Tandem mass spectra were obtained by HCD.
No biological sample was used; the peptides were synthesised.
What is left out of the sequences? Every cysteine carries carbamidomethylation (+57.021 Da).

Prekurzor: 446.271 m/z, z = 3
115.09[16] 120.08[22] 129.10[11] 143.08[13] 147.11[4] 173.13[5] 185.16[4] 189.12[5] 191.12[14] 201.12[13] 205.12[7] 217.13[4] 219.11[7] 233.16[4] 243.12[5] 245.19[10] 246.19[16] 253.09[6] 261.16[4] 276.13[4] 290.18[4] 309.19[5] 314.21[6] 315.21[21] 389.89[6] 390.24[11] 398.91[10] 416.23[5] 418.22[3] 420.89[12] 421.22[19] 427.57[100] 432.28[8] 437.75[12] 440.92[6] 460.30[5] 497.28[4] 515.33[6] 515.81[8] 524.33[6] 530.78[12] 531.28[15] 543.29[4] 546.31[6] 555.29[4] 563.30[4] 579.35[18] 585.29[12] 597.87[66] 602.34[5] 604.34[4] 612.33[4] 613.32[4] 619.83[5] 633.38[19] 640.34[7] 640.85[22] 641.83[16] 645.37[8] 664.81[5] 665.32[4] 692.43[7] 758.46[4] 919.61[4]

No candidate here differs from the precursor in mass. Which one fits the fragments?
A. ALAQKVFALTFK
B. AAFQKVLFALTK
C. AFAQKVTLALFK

B, peptide AAFQKVLFALTK. b and y ions matched: 5 for A, 14 for B and 9 for C.

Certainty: almost certain
Identified fragments:
* 147.11 = y1
* 432.28 = y4
* 579.35 = y5
* 290.18 = y5^2+
* 692.43 = y6
* 919.61 = y8
* 460.30 = y8^2+
* 524.33 = y9^2+
* 597.87 = y10^2+
* 398.91 = y10^3+
* 633.38 = y11^2+
* 143.08 = b2
* 546.31 = b5
* 645.37 = b6
* 758.46 = b7
* 129.10 = y1-18
* 515.33 = y9-18^2+
* 515.81 = y9-17^2+
* 115.09 = a2
* 120.08 = immonium F